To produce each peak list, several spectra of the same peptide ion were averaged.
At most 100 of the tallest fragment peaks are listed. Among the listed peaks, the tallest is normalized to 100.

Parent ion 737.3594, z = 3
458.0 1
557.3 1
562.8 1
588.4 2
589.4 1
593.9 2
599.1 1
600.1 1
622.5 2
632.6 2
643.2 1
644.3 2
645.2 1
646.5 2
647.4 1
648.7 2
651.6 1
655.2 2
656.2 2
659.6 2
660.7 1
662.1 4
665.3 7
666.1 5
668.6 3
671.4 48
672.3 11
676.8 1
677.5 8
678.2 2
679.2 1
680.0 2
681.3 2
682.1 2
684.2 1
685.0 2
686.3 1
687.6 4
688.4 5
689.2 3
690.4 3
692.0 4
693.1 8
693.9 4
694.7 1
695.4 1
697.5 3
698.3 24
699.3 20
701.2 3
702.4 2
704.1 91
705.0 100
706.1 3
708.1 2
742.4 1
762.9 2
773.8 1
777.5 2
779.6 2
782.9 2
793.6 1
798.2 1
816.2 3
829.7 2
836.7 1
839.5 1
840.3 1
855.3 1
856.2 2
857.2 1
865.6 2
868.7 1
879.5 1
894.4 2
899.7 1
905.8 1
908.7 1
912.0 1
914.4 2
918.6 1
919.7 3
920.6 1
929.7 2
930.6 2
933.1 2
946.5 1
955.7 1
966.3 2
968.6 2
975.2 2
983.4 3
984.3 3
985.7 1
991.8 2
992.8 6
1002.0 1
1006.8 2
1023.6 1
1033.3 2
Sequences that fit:
1. KGS(ph)KVTELTSNAHMNGSIQK (confidence 70%)
2. KGSKVT(ph)ELTSNAHMNGSIQK (confidence 10%)
3. KGSKVTELT(ph)SNAHMNGSIQK (confidence 10%)
4. KGSKVTELTS(ph)NAHMNGSIQK (confidence 5%)
Ions assigned (best match): 593.9 [y11^2+] | 646.5 [y6] | 647.4 [y6 isotope] | 668.6 [b13-H3PO4^2+] | 705.0 [precursor-H3PO4^3+] | 865.6 [y16^2+] | 914.4 [y8] | 919.7 [b18-H3PO4^2+]

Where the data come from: Taxonomy: Plasmodium falciparum. Fragmented by CID. Low-resolution MS/MS; allow 0.5 m/z on fragment masses.